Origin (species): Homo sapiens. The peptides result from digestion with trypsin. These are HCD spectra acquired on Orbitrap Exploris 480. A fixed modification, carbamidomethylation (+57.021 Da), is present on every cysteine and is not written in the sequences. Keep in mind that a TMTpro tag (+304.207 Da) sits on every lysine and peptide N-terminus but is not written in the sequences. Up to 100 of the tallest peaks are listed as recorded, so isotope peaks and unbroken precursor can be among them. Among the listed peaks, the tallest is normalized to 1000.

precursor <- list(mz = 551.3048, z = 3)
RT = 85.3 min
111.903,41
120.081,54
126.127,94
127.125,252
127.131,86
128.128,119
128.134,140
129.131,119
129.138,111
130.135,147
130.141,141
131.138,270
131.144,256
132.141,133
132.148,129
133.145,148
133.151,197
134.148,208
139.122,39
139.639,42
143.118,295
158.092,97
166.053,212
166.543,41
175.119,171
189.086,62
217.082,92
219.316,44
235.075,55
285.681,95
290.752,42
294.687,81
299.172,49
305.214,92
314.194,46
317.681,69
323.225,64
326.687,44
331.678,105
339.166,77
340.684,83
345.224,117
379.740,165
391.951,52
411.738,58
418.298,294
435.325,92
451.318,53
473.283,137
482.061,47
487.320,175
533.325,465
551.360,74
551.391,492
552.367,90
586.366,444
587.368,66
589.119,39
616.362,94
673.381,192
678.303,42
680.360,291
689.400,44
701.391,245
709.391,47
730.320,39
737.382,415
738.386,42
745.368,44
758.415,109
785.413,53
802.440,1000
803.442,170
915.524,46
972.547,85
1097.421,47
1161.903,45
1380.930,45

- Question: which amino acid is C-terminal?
  The residue is arginine (R).

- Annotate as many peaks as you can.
  reporter ion at 126.127 | reporter ion at 127.125 | reporter ion at 127.131 | reporter ion at 128.128 | reporter ion at 128.134 | reporter ion at 129.131 | reporter ion at 129.138 | reporter ion at 130.135 | reporter ion at 130.141 | reporter ion at 131.138 | reporter ion at 131.144 | reporter ion at 132.141 | reporter ion at 132.148 | reporter ion at 133.145 | reporter ion at 133.151 | reporter ion at 134.148 | y1-NH3 at 158.092 | y1 at 175.119 | internal TD-CO at 189.086 | internal TD at 217.082 | internal LQG at 299.172 | cleaved tag at 305.214 | y3 at 345.224 | b1 at 418.298 | y4 at 473.283 | b2 at 533.325 | y5 at 586.366 | y5 13C at 587.368 | b3-CH4SO at 616.362 | b4-CH4SO at 673.381 | b3 at 680.360 | y6 at 701.391 | a4 at 709.391 | b4 at 737.382 | b4 13C at 738.386 | y7-NH3 at 785.413 | y7 at 802.440 | y7 13C at 803.442 | y8 at 915.524 | y9 at 972.547

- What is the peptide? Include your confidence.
  LN[Deamidated]M[Oxidation]GITDLQGLR
Estimated confidence: 0.99
Not ruled out: n/a

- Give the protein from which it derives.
  Complement C4-A (C4A, P0C0L4), residues 326 to 337; it is shared, with other genes numbering 1.

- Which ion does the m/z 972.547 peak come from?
  m/z 972.547: y9, the last 9 residues (GITDLQGLR), charge 1+.